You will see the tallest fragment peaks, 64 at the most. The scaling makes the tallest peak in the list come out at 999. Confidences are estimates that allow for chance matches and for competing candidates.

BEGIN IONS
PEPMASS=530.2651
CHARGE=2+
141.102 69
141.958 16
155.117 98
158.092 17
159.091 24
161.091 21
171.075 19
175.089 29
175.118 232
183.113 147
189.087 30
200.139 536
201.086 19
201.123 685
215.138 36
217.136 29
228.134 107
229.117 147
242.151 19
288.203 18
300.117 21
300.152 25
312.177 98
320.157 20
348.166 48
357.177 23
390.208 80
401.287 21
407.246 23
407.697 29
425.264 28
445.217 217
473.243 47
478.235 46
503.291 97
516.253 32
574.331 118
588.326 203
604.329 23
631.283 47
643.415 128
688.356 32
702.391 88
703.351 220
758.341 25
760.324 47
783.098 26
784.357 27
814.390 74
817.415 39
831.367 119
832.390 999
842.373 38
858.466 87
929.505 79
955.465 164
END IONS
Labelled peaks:
175.118: y1 +R
312.177: y2 +H
425.264: y3 +I
588.326: y4 +Y
703.351: y5 +D
832.390: y6 +E
473.243: y7^2+ +I
228.134: b2 +NI
357.177: b3 +E
158.092: y1-NH3
814.390: y6-H2O
407.697: y6-H2O^2+
200.139: a2
Candidate peptides:
#1 NIEDYIHR | near certain
Modified residues: none; Formula: C46H70N14O15; Calculated mass: 1058.5145 Da; Precursor error: +1.1 ppm; Protein: Probable ATP-dependent RNA helicase DDX23 (DDX23, Q9BUQ8); Protein positions: 744-751; Organism: Homo sapiens; Residues whose order the peaks leave open: none

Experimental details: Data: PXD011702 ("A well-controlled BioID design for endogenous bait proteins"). Species sampled: Homo sapiens. Sample details: strain: HCT116; material: cells; treatment: doxorubicin and biotin; dose: doxorubicin 1 µM; biotin 50 µM; time: 24 h; medium: McCoy's 5A with dialyzed FBS; extract: streptavidin enrichment of biotinylated proteins. The enzyme used for digestion was trypsin. Mass spectrometer used: Q Exactive. The software merged each recognised isotope cluster into one peak at charge 1.